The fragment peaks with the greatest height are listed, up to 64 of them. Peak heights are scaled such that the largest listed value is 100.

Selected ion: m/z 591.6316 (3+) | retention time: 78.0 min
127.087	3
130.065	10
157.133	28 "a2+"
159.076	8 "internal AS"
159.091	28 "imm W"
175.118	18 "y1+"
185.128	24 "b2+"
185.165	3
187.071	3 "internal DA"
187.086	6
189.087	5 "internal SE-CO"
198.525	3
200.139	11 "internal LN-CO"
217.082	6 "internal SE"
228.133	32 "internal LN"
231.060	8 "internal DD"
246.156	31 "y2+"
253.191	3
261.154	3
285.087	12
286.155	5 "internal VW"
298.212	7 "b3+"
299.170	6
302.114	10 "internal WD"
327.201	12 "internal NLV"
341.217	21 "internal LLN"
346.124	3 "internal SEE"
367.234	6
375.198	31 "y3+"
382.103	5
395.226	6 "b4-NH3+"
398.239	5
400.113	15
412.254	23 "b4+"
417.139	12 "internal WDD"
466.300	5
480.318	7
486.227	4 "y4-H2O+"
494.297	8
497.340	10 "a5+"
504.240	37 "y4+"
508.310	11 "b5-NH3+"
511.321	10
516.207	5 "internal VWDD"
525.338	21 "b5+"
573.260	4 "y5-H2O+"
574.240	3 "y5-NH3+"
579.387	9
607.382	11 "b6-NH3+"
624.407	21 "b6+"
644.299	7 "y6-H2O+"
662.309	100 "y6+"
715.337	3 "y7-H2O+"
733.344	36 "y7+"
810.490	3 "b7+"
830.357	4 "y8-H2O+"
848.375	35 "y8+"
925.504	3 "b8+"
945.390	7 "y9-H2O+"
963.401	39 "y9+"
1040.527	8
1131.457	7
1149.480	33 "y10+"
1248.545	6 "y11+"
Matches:
* ALLNLVWDDAASEEAR (confident)
Modified residues: none | Error: -0.6 ppm | Cleavages seen: 13 of 15 | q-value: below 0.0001 | Protein match: TUG ubiquitin-like domain-containing protein (SMACR_04581, A0A8S9A758) | Protein's organism: Sordaria macrospora | Residues the ladder does not order: A1-L2, A11-S12

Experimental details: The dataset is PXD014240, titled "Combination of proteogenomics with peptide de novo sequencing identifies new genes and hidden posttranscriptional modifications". The sample was sourced from Sordaria macrospora. Recorded for this sample: strain: R19027 (wild type); genotype: wild type; genome: PRJNA391581; material: mycelium; time: 7 days; medium: BMM liquid medium; method: trypsin digestion, pH 8. Peptides were generated by digestion with trypsin.